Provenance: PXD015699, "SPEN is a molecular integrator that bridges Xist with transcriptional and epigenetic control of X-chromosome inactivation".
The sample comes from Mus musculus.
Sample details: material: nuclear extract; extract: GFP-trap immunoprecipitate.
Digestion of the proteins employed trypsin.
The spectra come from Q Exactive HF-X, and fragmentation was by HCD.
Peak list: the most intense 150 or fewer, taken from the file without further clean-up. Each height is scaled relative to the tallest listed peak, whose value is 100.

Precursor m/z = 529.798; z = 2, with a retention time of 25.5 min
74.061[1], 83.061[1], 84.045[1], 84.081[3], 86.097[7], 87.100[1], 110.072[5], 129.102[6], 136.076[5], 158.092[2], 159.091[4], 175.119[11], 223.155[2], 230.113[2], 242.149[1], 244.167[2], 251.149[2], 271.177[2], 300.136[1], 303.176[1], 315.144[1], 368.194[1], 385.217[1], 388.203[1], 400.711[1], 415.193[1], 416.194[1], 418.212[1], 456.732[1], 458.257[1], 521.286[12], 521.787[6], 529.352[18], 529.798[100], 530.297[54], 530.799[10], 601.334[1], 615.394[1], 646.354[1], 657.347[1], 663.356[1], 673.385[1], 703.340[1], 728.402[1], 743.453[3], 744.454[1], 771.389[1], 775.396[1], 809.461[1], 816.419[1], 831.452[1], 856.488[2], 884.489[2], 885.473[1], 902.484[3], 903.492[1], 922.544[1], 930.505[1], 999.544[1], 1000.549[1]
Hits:
* RAMVAQGGLR - 0.99
Chemical formula: C43H79N17O12S
Backbone bonds with an ion: 6 of 9
Annotated peaks: 529.798 precursor^2+; 530.297 precursor^2+ M+1; 521.286 precursor-NH3^2+; 175.119 y1; 530.799 precursor^2+ M+2; 86.097 L/I immonium; 521.787 precursor-NH3^2+ M+1; 902.484 y9; 271.177 y2-NH3; 158.092 y1-NH3; 884.489 b9; 771.389 b8; 903.492 y9 M+1; 84.045 Q-NH3 immonium; 657.347 b6; 831.452 y8; 458.257 b4; 885.473 y9-NH3; 601.334 y6; 385.217 y4-NH3; 87.100 L/I immonium M+1